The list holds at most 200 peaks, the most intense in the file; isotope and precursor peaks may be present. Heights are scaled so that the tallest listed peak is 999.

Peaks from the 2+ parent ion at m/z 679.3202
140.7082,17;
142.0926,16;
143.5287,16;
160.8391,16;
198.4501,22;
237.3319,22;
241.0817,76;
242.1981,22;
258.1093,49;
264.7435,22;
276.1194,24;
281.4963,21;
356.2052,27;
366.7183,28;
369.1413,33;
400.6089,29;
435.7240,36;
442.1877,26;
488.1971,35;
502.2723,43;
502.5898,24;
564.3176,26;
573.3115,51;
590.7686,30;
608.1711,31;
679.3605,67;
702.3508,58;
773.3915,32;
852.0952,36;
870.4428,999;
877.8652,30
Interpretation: [+42.0106]-SEQTPAEAGAAGAR
Conf.: 90%
Could also be: none close
PTMs: acetylation on the N-terminus | Theoretical neutral mass: 1356.6270 Da | Precursor mass error: -0.8 ppm | Share of listed intensity explained: 73% | Bond coverage: 5 of 13 | From protein: Pre-mRNA cleavage complex 2 protein Pcf11 (Pcf11, G3X9Z4) | Protein's organism: Mus musculus | Neutral mass: 1356.626 Da | Residues whose order the peaks leave open: S1-T4, G9-R14
Fragment matches:
| m/z | ion |
|---|---|
| 502.2723 | y6 |
| 573.3115 | y7 |
| 702.3508 | y8 |
| 773.3915 | y9 |
| 870.4428 | y10 |
| 435.7240 | y10 2+ |
| 488.1971 | b4 |
| 356.2052 | y4-H2O |
| 241.0817 | b2-H2O |
| 369.1413 | b3-H2O |
| 258.1093 | int EQ |

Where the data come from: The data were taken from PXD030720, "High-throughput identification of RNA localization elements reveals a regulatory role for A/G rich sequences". Organism(s): Mus musculus. Peptides were generated by digestion with trypsin. Instrument for these spectra: Q Exactive HF. Fragments with a clear isotope pattern were recalculated as singly charged ions.